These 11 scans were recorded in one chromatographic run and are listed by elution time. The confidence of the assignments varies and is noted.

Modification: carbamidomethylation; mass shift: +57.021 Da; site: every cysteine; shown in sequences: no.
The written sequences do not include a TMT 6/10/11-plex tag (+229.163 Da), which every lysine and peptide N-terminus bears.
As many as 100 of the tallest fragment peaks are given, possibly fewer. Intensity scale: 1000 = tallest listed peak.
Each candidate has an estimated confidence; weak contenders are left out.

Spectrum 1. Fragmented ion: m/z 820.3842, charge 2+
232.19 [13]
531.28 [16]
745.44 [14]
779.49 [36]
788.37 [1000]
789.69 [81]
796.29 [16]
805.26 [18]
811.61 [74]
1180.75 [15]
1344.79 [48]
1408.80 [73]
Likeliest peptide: AAM(+15.99)EMNGTEIDGR [about even]; alternatively AAMEM(+15.99)NGTEIDGR [about even]
Fragment ions, taking the likeliest candidate:
* 232.19 = y2+
* 779.49 = b5+
* 811.61 = parent-H2O++
* 1180.75 = b9+
* 1408.80 = b11+

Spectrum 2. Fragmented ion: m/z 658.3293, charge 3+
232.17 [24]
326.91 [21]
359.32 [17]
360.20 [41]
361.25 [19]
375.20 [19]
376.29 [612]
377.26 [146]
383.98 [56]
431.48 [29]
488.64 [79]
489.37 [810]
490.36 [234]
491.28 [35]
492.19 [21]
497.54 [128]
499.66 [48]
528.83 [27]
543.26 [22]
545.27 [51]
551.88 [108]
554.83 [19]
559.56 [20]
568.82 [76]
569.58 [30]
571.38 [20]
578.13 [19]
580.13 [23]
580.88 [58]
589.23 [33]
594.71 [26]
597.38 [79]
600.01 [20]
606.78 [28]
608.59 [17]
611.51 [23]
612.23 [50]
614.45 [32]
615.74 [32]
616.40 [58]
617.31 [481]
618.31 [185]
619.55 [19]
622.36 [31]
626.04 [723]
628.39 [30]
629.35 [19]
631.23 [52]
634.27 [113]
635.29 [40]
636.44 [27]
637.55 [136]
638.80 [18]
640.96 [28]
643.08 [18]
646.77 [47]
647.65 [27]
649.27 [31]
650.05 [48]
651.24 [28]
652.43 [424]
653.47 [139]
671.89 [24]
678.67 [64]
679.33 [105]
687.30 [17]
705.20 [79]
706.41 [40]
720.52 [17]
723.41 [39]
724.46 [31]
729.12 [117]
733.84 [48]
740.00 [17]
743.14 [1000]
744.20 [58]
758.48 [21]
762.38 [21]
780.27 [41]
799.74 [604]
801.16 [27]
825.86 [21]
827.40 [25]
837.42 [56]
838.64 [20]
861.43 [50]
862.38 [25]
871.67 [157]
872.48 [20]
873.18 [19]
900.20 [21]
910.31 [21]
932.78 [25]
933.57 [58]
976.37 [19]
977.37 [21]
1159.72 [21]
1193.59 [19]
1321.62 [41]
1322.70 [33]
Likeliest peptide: MQQPM(+15.99)DCGGAYLK [more likely than not]; alternatively M(+15.99)QQPMDCGGAYLK [less likely]
Fragment ions, taking the likeliest candidate:
* 376.29 = y1+
* 377.26 = y1+ isotope
* 489.37 = y2+
* 490.36 = y2+ isotope
* 568.82 = b7++
* 617.31 = b3+
* 618.31 = b3+ isotope
* 626.04 = b9++
* 652.43 = y3+
* 653.47 = y3+ isotope
* 723.41 = y4+
* 743.14 = y11++ or b11++
* 799.74 = b12++
* 837.42 = y6+
* 861.43 = b5+
* 862.38 = b5+ isotope
* 1193.59 = b8+
* 1321.62 = b10+
* 1322.70 = b10+ isotope

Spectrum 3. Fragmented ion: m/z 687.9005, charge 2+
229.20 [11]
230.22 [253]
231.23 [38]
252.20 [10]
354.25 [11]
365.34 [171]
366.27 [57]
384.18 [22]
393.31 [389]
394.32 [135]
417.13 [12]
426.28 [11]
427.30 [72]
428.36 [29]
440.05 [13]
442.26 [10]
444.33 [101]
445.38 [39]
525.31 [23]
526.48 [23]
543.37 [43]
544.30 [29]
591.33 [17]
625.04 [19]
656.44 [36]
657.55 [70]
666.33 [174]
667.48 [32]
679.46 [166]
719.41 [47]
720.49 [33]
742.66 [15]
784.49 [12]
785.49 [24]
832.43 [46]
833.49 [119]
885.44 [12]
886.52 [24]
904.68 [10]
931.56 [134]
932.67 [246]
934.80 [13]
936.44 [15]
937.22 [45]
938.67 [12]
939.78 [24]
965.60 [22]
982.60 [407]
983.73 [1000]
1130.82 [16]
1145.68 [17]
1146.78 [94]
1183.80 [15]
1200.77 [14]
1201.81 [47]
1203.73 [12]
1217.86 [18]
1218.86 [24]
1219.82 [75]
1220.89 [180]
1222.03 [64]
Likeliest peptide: YPTQIVPTAR [almost certain]
Fragment ions:
* 365.34 = a1+
* 393.31 = b1+
* 394.32 = b1+ isotope
* 427.30 = y4-NH3+
* 428.36 = y4-NH3+ isotope
* 444.33 = y4+
* 445.38 = y4+ isotope
* 525.31 = y5-H2O+
* 543.37 = y5+
* 656.44 = y6+
* 719.41 = b4+
* 832.43 = b5+
* 931.56 = b6+
* 965.60 = y9-NH3+
* 982.60 = y9+

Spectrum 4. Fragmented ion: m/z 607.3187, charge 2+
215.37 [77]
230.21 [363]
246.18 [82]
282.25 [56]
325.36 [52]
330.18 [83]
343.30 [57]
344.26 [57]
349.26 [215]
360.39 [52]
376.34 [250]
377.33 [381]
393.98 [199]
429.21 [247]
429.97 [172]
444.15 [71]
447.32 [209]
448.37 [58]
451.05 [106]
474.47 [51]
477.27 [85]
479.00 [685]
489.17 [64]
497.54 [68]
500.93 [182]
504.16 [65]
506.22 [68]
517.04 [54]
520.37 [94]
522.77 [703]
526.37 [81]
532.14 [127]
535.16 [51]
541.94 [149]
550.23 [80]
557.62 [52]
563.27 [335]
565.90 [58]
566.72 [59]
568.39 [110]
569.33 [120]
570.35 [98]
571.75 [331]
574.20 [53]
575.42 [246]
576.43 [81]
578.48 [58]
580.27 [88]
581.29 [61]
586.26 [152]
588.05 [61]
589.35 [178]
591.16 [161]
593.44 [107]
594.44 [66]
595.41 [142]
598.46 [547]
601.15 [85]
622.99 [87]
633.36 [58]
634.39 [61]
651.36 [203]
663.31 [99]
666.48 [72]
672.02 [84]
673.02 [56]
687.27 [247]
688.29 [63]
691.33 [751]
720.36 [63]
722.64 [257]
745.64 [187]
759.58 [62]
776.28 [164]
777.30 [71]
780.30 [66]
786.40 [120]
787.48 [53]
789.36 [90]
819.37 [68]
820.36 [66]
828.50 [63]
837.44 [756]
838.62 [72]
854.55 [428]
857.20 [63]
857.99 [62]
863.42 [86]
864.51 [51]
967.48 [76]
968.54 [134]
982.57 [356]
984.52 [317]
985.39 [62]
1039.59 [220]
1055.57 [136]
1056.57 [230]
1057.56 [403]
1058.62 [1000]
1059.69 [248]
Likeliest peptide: FWQYQGR [almost certain]
Fragment ions:
* 343.30 = y3-NH3+
* 349.26 = a1+
* 360.39 = y3+
* 377.33 = b1+
* 506.22 = y4-NH3+
* 563.27 = b2+
* 598.46 = parent-H2O++
* 633.36 = y5-H2O+
* 634.39 = y5-NH3+
* 651.36 = y5+
* 663.31 = a3+
* 691.33 = b3+
* 837.44 = y6+
* 838.62 = y6+ isotope
* 854.55 = b4+
* 982.57 = b5+
* 1039.59 = b6+

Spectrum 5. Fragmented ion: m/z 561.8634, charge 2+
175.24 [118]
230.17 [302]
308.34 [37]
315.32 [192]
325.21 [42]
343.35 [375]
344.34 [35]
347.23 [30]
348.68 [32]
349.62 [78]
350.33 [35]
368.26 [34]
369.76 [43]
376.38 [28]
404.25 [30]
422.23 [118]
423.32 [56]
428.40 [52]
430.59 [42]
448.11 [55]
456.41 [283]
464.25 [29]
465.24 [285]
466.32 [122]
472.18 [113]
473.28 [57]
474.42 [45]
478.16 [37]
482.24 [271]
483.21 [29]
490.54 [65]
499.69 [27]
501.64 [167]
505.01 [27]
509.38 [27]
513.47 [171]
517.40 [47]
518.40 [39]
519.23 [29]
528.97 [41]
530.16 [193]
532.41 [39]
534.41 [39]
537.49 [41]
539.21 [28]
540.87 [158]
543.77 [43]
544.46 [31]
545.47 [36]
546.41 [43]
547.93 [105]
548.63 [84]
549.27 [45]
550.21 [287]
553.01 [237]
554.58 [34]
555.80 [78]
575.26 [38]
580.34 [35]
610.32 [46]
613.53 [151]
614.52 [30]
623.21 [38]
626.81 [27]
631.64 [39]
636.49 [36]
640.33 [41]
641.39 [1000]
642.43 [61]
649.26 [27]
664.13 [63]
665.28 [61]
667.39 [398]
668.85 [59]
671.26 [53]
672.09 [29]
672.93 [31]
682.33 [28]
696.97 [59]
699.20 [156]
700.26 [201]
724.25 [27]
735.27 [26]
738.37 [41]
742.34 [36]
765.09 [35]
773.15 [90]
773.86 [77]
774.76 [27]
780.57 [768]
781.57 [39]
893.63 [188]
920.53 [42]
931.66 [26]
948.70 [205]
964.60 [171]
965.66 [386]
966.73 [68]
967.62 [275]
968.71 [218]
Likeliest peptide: LLGQPPIR [almost certain]
Fragment ions:
* 175.24 = y1+
* 315.32 = a1+
* 343.35 = b1+
* 368.26 = y3-NH3+
* 428.40 = a2+
* 456.41 = b2+
* 482.24 = y4+
* 483.21 = y4+ isotope
* 513.47 = b3+
* 553.01 = parent-H2O++
* 613.53 = a4+
* 641.39 = b4+
* 642.43 = b4+ isotope
* 667.39 = y6+
* 780.57 = y7+
* 781.57 = y7+ isotope
* 931.66 = b7-NH3+
* 948.70 = b7+

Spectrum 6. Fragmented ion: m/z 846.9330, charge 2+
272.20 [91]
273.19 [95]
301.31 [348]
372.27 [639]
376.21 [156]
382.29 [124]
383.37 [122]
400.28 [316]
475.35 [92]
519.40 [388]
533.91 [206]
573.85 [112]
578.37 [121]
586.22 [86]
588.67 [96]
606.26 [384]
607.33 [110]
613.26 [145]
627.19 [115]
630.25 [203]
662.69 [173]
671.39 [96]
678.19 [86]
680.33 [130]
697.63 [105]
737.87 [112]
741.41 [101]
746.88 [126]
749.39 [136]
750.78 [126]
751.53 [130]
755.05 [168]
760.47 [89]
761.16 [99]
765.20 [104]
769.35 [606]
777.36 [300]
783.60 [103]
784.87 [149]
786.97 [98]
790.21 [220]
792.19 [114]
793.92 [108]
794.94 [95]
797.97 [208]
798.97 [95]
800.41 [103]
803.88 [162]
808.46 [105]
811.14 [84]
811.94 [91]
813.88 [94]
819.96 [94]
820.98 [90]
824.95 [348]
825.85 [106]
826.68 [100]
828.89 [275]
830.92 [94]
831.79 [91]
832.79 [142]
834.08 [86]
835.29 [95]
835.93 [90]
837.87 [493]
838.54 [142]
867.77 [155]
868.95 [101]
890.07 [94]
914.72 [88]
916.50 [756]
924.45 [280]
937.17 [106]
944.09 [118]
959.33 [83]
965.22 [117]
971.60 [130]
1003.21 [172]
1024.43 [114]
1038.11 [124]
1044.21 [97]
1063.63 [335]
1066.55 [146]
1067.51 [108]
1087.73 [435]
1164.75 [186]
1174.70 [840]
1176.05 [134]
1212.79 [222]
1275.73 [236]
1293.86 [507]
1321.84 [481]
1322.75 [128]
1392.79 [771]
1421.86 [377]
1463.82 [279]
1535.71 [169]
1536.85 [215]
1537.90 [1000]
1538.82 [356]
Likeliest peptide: AAFSYFFTEQPR [almost certain]
Fragment ions:
* 272.20 = y2+
* 273.19 = a1+
* 301.31 = b1+
* 372.27 = b2+
* 382.29 = y3-H2O+
* 400.28 = y3+
* 519.40 = b3+
* 578.37 = a4+
* 606.26 = b4+
* 607.33 = b4+ isotope
* 630.25 = y5+
* 741.41 = a5+
* 751.53 = b5-H2O+
* 760.47 = y6-NH3+
* 769.35 = b5+
* 777.36 = y6+
* 837.87 = parent-H2O++
* 916.50 = b6+
* 924.45 = y7+
* 1063.63 = b7+
* 1087.73 = y8+
* 1164.75 = b8+
* 1174.70 = y9+
* 1275.73 = b9-H2O+
* 1293.86 = b9+
* 1321.84 = y10+
* 1322.75 = y10+ isotope
* 1392.79 = y11+
* 1421.86 = b10+

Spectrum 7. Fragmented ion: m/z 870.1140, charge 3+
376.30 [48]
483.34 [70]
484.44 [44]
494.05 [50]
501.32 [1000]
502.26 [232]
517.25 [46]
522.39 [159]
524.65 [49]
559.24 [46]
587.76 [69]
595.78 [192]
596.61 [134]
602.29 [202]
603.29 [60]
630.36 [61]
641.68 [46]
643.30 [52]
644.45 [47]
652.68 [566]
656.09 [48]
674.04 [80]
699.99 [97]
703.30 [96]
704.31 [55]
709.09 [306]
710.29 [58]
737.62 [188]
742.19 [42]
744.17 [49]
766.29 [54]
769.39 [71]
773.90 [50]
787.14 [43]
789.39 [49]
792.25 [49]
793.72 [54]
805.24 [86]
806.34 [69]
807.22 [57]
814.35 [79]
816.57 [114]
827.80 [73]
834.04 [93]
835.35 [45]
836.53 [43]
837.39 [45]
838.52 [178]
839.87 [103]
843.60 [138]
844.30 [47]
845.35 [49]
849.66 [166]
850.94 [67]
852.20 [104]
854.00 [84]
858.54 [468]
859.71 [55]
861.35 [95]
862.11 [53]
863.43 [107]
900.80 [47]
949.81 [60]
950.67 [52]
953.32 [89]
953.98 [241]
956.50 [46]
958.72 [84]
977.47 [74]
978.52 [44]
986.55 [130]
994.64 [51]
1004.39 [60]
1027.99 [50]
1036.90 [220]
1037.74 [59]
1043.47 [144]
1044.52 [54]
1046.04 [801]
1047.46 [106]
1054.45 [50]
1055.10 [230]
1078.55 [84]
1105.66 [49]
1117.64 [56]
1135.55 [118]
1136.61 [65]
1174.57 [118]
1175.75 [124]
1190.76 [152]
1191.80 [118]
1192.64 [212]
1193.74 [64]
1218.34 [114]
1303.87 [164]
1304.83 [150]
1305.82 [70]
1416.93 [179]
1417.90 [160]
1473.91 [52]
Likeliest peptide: GTELGGEIGFIIGGTNCTTPQTR [almost certain]
Fragment ions:
* 483.34 = y4-H2O+
* 501.32 = y4+
* 502.26 = y4+ isotope
* 517.25 = b3+
* 602.29 = y5+
* 603.29 = y5+ isotope
* 630.36 = b4+
* 652.68 = b11++
* 699.99 = b12-H2O++
* 703.30 = y6+
* 704.31 = y6+ isotope
* 709.09 = b12++
* 737.62 = b13++
* 816.57 = b15++
* 863.43 = y7+
* 977.47 = y8+
* 978.52 = y8+ isotope
* 986.55 = b8+
* 1043.47 = b9+
* 1044.52 = b9+ isotope
* 1078.55 = y9+
* 1117.64 = y10-H2O+
* 1135.55 = y10+
* 1136.61 = y10+ isotope
* 1190.76 = b10+
* 1191.80 = b10+ isotope
* 1192.64 = y11+
* 1193.74 = y11+ isotope
* 1303.87 = b11+
* 1304.83 = b11+ isotope
* 1416.93 = b12+
* 1417.90 = b12+ isotope
* 1473.91 = b13+

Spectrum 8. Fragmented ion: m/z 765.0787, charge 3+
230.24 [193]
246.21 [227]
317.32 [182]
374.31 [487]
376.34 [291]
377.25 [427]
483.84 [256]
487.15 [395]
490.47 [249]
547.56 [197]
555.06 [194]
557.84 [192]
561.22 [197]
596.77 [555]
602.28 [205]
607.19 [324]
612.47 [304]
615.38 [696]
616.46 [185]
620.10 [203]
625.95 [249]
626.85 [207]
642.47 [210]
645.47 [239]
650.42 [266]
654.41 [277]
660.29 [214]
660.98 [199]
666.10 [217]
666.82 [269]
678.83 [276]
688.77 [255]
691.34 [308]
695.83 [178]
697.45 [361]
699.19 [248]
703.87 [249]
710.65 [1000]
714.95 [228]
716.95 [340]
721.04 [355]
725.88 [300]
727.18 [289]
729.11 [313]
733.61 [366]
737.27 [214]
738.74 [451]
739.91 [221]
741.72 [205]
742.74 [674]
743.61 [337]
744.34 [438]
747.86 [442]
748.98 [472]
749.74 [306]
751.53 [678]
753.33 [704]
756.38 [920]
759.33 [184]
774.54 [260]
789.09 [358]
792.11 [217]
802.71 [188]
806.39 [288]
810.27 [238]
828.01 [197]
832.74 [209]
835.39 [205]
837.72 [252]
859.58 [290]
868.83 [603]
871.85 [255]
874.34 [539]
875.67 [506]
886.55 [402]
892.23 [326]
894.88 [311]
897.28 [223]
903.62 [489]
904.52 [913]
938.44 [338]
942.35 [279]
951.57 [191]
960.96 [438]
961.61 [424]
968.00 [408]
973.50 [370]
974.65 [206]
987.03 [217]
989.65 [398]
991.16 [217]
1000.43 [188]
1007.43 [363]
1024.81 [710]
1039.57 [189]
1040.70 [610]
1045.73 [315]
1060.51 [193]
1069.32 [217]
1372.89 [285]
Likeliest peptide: SLSLDGYQVQVMQGALGAAR [highly likely]
Fragment ions:
* 246.21 = y2+
* 317.32 = y3+ or b1+
* 374.31 = y4+
* 487.15 = y5+ or y10++
* 615.38 = y7+
* 616.46 = y7+ isotope
* 660.98 = b10++
* 710.65 = b11++
* 759.33 = parent-H2O+++
* 832.74 = y16++
* 859.58 = b14-H2O++
* 868.83 = b14++
* 874.34 = y9+
* 951.57 = b16-H2O++
* 960.96 = b16++
* 973.50 = y10+
* 974.65 = y10+ isotope
* 1024.81 = b18++
* 1060.51 = b19++

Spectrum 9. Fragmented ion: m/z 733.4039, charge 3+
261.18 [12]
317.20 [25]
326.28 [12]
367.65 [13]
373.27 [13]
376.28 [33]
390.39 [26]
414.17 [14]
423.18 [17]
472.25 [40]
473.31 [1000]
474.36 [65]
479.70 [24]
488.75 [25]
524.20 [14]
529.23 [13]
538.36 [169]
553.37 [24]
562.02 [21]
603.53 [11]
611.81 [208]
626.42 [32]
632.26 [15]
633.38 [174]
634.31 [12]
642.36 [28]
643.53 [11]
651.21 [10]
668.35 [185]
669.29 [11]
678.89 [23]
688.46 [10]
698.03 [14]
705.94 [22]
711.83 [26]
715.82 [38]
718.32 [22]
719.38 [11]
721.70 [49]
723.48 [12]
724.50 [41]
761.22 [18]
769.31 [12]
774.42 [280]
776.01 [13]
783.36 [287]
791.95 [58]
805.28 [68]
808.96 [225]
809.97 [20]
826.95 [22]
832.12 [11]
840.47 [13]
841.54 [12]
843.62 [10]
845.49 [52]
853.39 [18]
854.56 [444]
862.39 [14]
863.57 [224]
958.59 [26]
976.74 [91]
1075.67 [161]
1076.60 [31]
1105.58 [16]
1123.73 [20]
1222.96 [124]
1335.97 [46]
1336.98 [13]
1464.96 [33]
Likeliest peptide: LGELYGNVFLETCPK [almost certain]
Fragment ions:
* 376.28 = y1+
* 473.31 = y2+
* 474.36 = y2+ isotope
* 538.36 = b8++
* 611.81 = y8++ or b9++
* 633.38 = y3+
* 634.31 = y3+ isotope
* 642.36 = b4+
* 643.53 = b4+ isotope
* 668.35 = b10++
* 774.42 = b12-H2O++
* 783.36 = b12++
* 845.49 = y5-H2O+
* 854.56 = b13-H2O++
* 863.57 = y5+
* 976.74 = y6+ or b7+
* 1075.67 = b8+
* 1076.60 = b8+ isotope
* 1123.73 = y7+
* 1222.96 = y8+ or b9+
* 1335.97 = b10+
* 1464.96 = b11+

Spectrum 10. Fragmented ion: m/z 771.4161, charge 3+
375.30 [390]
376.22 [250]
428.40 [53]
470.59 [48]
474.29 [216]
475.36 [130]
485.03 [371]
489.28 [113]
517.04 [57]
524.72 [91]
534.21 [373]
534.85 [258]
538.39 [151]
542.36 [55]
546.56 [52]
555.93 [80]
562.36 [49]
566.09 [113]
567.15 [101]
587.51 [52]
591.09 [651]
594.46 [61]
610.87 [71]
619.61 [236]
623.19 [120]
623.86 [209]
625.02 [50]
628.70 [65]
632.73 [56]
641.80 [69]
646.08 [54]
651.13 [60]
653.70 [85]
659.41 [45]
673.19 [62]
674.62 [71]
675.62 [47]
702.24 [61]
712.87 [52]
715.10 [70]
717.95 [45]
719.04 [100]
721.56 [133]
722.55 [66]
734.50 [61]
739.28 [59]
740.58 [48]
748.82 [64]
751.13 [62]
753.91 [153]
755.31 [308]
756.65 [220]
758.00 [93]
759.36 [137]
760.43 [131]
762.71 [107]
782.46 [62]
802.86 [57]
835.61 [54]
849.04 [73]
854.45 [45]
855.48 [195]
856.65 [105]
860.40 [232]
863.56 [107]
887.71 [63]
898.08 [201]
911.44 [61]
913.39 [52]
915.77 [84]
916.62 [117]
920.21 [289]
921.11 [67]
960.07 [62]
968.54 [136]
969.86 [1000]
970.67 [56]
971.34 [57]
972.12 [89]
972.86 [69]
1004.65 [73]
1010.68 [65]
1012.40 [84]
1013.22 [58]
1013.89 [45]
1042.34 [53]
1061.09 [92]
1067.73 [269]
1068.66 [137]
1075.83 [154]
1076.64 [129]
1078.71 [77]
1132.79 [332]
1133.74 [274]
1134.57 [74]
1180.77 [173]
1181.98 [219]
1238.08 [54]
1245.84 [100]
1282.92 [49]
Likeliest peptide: GGPDLADLVIGCCPALVSLR [almost certain]
Fragment ions:
* 375.30 = y3+
* 474.29 = y4+
* 485.03 = b8++
* 538.39 = b4-H2O+ or y9++
* 587.51 = y5+
* 591.09 = b10++
* 619.61 = b11++
* 740.58 = b6+
* 755.31 = y7+
* 855.48 = b7+
* 856.65 = b7+ isotope
* 863.56 = b15++
* 915.77 = y8+
* 920.21 = b16++
* 968.54 = b8+
* 969.86 = b17++
* 1067.73 = b9+
* 1068.66 = b9+ isotope
* 1075.83 = y9+
* 1076.64 = y9+ isotope
* 1132.79 = y10+
* 1133.74 = y10+ isotope
* 1180.77 = b10+
* 1245.84 = y11+

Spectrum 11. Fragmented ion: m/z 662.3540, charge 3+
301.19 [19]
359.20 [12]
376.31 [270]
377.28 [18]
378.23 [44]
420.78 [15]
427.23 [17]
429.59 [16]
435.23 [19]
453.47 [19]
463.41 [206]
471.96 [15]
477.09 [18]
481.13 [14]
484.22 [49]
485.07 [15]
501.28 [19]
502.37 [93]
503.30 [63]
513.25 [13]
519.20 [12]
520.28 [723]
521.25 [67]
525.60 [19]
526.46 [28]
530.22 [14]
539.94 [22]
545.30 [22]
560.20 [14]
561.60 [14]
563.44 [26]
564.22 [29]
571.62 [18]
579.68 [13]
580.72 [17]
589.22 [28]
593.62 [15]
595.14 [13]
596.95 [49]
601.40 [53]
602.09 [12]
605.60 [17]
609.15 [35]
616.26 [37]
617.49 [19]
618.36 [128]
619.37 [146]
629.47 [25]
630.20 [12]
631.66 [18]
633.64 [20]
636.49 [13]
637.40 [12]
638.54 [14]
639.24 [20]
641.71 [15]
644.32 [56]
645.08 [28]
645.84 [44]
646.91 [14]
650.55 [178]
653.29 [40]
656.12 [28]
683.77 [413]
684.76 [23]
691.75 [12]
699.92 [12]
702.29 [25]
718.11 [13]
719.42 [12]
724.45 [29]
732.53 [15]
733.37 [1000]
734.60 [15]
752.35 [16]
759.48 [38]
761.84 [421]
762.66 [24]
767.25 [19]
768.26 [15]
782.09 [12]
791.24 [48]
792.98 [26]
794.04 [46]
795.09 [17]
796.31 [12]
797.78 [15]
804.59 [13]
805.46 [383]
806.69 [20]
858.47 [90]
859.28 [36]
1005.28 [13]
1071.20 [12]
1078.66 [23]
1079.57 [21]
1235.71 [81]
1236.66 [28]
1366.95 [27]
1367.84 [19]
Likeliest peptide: EWLTVFDDMVGSK [almost certain]
Fragment ions:
* 376.31 = y1+
* 377.28 = y1+ isotope
* 463.41 = y2+
* 502.37 = y3-H2O+
* 520.28 = y3+
* 521.25 = y3+ isotope
* 545.30 = b2+
* 564.22 = y8++
* 601.40 = y4-H2O+
* 618.36 = b8++
* 619.37 = y4+
* 683.77 = b9++
* 724.45 = b10-H2O++
* 733.37 = b10++
* 759.48 = b4+
* 761.84 = b11++
* 805.46 = b12++
* 858.47 = b5+
* 859.28 = b5+ isotope
* 1235.71 = b8+
* 1236.66 = b8+ isotope

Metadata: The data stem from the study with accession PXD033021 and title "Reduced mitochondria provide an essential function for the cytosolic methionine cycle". The sample was taken from Paratrimastix pyriformis. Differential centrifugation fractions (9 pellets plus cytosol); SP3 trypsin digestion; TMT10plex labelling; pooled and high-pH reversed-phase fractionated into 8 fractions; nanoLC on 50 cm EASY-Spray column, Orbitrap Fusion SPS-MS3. The sample: material: cells; tmt channels: differential centrifugation subcellular fractions (LOPIT). Enzyme used for proteolysis: trypsin. Fragmentation by CID; spectra measured on Orbitrap Fusion. MS2 resolution: low (0.5 m/z tolerance).